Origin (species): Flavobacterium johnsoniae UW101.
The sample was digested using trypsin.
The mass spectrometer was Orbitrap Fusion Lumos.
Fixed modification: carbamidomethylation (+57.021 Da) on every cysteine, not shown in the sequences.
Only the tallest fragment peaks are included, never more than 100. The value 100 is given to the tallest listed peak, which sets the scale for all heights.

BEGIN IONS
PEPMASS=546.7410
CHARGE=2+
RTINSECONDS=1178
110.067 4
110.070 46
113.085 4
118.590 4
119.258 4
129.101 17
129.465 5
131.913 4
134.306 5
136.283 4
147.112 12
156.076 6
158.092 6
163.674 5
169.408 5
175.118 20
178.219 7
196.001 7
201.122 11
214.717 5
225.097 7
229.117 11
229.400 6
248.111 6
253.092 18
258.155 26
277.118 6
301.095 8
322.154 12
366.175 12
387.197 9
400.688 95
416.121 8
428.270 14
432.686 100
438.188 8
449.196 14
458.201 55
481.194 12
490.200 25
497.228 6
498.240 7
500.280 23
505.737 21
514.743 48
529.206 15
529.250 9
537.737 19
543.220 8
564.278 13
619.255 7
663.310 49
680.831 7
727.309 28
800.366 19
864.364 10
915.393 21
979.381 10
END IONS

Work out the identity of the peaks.
y1 +R (175.12) | y2 +M(+15.99) (322.15) | y4 +LE (564.28) | y5 +M(+31.99) (727.31) | y6 +H (864.36) | y6++ (432.69) | y7++ +D (490.20) | b2 +ID (229.12) | b3 +H (366.18) | b4 +M(+31.99) (529.21) | y1-NH3 (158.09) | y2-CH4SO (258.16) | y3-CH4SO (387.20) | y4-CH4SO (500.28) | y5-CH4SO (663.31) | y6-CH4SO (800.37) | y6-CH4SO++ (400.69) | y7-CH4SO (915.39) | y7-CH4SO++ (458.20) | y7-H2O++ (481.19) | a2 (201.12) | precursor-CH4SO++ (514.74) | precursor-H2O++ (537.74) | internal-DHM(+31.99) (416.12) | internal-HM(+31.99)LE (543.22) | imm H (110.07)

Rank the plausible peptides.
- IDHM(+31.99)LEM(+15.99)R: 90%

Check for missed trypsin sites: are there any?
Missed cleavages: none.

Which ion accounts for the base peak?
m/z 432.686 is assigned as y6++, that is, the last 6 residues (HMLEMR), charge 2+.

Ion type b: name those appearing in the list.
b2, b3 and b4.

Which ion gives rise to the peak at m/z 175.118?
The ion y1 accounts for m/z 175.118: the last residue (R), charge 1+.